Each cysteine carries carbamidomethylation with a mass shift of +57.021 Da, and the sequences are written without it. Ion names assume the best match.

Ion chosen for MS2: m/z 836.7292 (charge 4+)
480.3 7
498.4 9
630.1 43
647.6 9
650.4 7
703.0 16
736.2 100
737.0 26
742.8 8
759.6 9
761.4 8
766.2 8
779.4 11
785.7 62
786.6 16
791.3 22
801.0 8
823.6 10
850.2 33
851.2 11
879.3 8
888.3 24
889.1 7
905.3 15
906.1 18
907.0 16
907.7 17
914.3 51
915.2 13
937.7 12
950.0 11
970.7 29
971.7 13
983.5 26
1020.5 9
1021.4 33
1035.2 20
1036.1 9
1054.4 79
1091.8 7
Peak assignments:
791.3	y7
630.1	y11(2+)
736.2	y13(2+)
785.7	y14(2+)
850.2	y15(2+)
914.3	y16(2+)
970.7	y17(2+)
647.6	y17(3+)
761.4	y20(3+)
983.5	y27(3+)
1021.4	y28(3+)
1054.4	y29(3+)
498.4	b5
703.0	b14(2+)
759.6	b15(2+)
823.6	b16(2+)
888.3	b17(2+)
937.7	b18(2+)
480.3	b5-H2O
Putative peptide: AIVITKPGGPEVLELQEVPDPELKPGHVIIR
Reliability: 99%
Modified residues: none; Theoretical neutral mass: 3342.8915 Da; Bonds covered: 12 of 30; Source protein: Enoyl reductase (ER) domain-containing protein (KP509_11G084200, A0A8T2TWP8); Taxon: Ceratopteris richardii; Precursor neutral mass: 3342.888 Da; Order not fixed by the main ion series: A1-I2, K6-E11, V12-E14, P19-D20, P21-K24, P25-R31

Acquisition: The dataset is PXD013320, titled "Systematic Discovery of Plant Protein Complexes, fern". In terms of species, the sample is from Ceratopteris richardii. Sample conditions: run type: fraction series; material: frond extract; extract: native extract, size exclusion chromatography. Digestion protease: trypsin. Acquired on Orbitrap Fusion. Fragment masses are of low resolution, good to about 0.5 m/z.